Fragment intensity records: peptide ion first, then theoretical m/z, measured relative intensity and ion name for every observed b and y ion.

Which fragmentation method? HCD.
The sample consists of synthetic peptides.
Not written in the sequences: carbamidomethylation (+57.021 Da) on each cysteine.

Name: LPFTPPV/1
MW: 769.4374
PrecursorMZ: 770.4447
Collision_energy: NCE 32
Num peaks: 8
211.144 5 b2+
215.139 22 y2+
312.192 100 y3+
358.213 4 b3+
413.239 6 y4+
459.260 11 b4+
556.313 2 b5+
657.361 2 y6+

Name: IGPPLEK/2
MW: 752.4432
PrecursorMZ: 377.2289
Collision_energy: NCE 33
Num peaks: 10
147.113 68 y1+
171.113 37 b2+
268.166 9 b3+
276.155 27 y2+
292.176 57 y5++
365.218 14 b4+
389.239 10 y3+
486.292 77 y4+
583.345 64 y5+
640.366 100 y6+

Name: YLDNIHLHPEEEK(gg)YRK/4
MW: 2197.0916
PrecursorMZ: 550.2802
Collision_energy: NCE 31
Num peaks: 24
147.113 4 y1+
277.155 10 b2+
354.711 2 y4++
392.182 2 b3+
398.203 6 y8+++
466.277 4 y3+
483.754 4 y6++
527.271 10 y11+++
564.965 5 y12+++
596.801 65 y8++
602.980 14 y13+++
641.322 100 y14+++
665.331 32 y9++
679.017 43 y15+++
708.415 4 y4+
721.873 16 y10++
790.402 40 y11++
837.458 5 y5+
846.944 10 y12++
903.966 7 y13++
961.479 7 y14++
966.500 9 y6+
1095.543 3 y7+
1192.596 16 y8+

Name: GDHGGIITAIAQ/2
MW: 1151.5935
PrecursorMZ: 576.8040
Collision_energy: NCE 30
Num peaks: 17
147.076 93 y1+
218.114 100 y2+
310.115 4 b3+
331.198 5 y3+
376.190 4 b8++
402.235 3 y4+
411.709 23 b9++
424.158 5 b5+
468.251 3 b10++
503.282 3 y5+
503.769 4 b11++
537.242 24 b6+
650.326 24 b7+
751.373 13 b8+
822.410 89 b9+
935.495 58 b10+
1006.532 28 b11+

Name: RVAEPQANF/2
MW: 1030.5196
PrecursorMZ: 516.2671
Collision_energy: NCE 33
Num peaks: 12
166.086 42 y1+
277.158 4 b5++
280.129 13 y2+
327.214 5 b3+
341.188 14 b6++
376.706 7 b7++
456.257 100 b4+
553.309 7 b5+
576.278 6 y5+
681.368 67 b6+
752.405 43 b7+
866.448 26 b8+

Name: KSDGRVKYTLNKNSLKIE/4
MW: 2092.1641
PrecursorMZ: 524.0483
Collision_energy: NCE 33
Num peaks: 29
148.060 100 y1+
261.145 65 y2+
331.161 17 b3+
389.239 45 y3+
416.250 17 y7++
464.265 17 b12+++
467.759 3 b8++
473.272 10 y8++
502.324 14 y4+
518.283 21 b9++
544.284 7 b5+
568.985 31 b15+++
574.825 21 b10++
580.338 7 y10++
588.344 31 y15+++
589.356 48 y5+
611.683 24 b16+++
626.686 10 y16+++
631.846 55 b11++
643.352 21 b6+
649.378 10 b17+++
655.697 65 y17+++
695.894 17 b12++
703.398 48 y6+
752.915 3 b13++
771.447 7 b7+
831.493 10 y7+
852.973 34 b15++
945.536 7 y8+

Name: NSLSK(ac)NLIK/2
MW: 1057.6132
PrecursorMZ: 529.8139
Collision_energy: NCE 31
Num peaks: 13
147.113 19 y1+
202.082 28 b2+
260.197 11 y2+
315.166 15 b3+
372.734 4 y6++
373.281 6 y3+
429.276 5 y7++
487.324 11 y4+
657.429 19 y5+
744.461 100 y6+
799.431 1 b7+
857.545 47 y7+
944.578 9 y8+

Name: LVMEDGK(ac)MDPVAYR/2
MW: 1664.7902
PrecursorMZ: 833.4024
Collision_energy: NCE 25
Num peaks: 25
175.119 16 y1+
213.160 56 b2+
338.182 25 y2+
344.200 14 b3+
409.219 35 y3+
473.243 10 b4+
508.288 3 y4+
588.270 12 b5+
597.285 3 y10++
605.341 100 y5+
661.806 9 y11++
720.367 62 y6+
727.326 76 y12++
776.860 9 y13++
815.397 25 b7+
851.408 88 y7+
946.437 6 b8+
1021.514 17 y8+
1061.464 18 b9+
1078.535 55 y9+
1193.562 68 y10+
1257.585 3 b11+
1322.604 43 y11+
1328.622 6 b12+
1453.645 40 y12+

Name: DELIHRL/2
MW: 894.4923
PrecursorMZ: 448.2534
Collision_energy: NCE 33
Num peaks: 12
132.102 2 y1+
245.077 79 b2+
269.677 10 y4++
288.203 15 y2+
326.219 10 y5++
358.161 14 b3+
382.706 2 b6++
390.740 2 y6++
425.262 100 y3+
538.346 91 y4+
651.430 49 y5+
780.473 1 y6+

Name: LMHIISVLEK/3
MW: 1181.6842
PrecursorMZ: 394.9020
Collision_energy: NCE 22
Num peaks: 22
147.113 16 y1+
195.123 7 y3++
244.658 6 y4++
248.141 4 b4++
276.155 15 y2+
288.174 7 y5++
304.683 6 b5++
344.716 3 y6++
348.199 10 b6++
382.191 47 b3+
389.239 80 y3+
397.733 1 b7++
469.787 23 y8++
488.308 27 y4+
495.275 46 b4+
535.307 100 y9++
575.340 95 y5+
608.359 11 b5+
688.424 16 y6+
695.391 22 b6+
794.459 6 b7+
801.508 18 y7+

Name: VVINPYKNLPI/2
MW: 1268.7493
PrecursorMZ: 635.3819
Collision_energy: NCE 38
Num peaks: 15
132.102 1 y1+
199.144 52 b2+
229.155 100 y2+
312.228 6 b3+
342.239 2 y3+
422.750 9 y7++
426.271 5 b4+
523.324 2 b5+
584.377 5 y5+
686.387 2 b6+
747.440 2 y6+
814.482 2 b7+
844.493 6 y7+
928.525 7 b8+
1041.609 3 b9+